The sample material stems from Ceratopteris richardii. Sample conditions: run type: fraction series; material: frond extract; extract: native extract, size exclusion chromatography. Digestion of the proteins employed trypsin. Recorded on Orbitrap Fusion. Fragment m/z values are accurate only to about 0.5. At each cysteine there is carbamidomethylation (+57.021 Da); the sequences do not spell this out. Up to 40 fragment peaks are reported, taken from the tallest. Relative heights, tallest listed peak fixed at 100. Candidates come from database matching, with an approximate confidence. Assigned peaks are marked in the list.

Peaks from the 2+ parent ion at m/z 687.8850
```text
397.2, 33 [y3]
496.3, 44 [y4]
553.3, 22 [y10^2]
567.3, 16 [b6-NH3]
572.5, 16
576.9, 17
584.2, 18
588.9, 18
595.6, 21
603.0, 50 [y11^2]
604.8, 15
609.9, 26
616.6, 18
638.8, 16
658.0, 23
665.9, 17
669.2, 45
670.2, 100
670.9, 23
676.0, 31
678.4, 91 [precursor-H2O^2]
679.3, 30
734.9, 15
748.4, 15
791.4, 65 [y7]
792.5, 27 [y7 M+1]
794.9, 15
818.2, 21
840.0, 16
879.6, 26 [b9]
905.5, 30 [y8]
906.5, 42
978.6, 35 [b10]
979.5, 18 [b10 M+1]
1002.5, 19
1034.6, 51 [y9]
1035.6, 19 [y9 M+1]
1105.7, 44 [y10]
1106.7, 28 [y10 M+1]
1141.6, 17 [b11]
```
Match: GLVAENPVVVYSK (99%)
Modifications: none
Molecular formula: C63H103N15O19
Mass error: -0.0 ppm
Cleavages seen: 8 of 12
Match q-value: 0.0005
Observed mass: 1373.755 Da
Residues the ladder does not order: G1-L2, P7-V9, S12-K13